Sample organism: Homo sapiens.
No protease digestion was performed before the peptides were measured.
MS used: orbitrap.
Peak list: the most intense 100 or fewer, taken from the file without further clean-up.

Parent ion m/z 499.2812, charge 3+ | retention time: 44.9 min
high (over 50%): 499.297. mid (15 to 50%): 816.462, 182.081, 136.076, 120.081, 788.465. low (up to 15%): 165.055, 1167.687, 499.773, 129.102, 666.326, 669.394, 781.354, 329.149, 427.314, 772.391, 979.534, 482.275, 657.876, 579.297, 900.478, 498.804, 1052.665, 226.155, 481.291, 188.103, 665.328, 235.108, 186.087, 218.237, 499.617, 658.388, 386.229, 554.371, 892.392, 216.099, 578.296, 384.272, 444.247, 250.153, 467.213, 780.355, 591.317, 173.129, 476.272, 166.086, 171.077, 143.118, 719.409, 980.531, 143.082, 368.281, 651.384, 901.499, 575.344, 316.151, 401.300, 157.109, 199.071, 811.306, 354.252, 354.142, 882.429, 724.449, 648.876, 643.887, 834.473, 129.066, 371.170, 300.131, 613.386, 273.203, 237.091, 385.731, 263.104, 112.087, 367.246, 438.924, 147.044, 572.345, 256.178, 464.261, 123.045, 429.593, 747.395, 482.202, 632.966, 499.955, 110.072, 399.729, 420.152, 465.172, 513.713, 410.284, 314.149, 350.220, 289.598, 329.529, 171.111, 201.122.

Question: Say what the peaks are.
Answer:
182.081,y(1) +Y
329.149,y(2) +F
772.391,y(6)
900.478,y(7) +K
256.178,b(2) +RV
384.272,b(3) +K
250.153,b(4)^2+ +D
724.449,b(6) +PK
1052.665,b(9) +KSL
1167.687,b(10) +D
657.876,b(11)^2+ +F
979.534,y(8)-H2O
120.081,b(2)-NH3^2+
367.246,b(3)-NH3
481.291,b(4)-H2O
482.275,b(4)-NH3
575.344,b(10)-H2O^2+
648.876,b(11)-H2O^2+
316.151,internal-SLD
354.252,internal-PKK
444.247,internal-KSLD
669.394,internal-PKKSLD
112.087,imm R-NH3
136.076,imm Y
980.531,y(8)-H2O isotope

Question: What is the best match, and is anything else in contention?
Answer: RVKDPKKSLDFY
Confidence in the match: 0.99

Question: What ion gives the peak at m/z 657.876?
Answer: The identity of the m/z 657.876 peak is b(11)^2+: the first 11 residues (RVKDPKKSLDF), charge 2+.